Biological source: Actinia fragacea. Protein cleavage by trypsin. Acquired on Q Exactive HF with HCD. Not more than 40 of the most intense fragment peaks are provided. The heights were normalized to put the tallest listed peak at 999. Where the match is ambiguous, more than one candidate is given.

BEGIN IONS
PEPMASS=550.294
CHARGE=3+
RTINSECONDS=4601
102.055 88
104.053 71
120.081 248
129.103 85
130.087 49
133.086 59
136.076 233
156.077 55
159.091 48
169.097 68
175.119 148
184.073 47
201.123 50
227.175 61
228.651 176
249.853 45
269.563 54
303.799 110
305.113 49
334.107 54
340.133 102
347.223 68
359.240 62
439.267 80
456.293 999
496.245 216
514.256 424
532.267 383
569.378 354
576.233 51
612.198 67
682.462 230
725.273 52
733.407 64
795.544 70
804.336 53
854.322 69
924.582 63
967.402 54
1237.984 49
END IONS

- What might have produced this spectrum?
  YDSDMLELLLPAIR 0.99

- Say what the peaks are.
  102.055,imm(E)
104.053,imm(M)
136.076,imm(Y)
169.097,internal PA
175.119,y1
227.175,internal LL
228.651,y4^2+
334.107,internal SDM
359.240,y3
439.267,y4-17
456.293,y4
569.378,y5
612.198,b5
682.462,y6
725.273,b6
795.544,y7
854.322,b7
924.582,y8
967.402,b8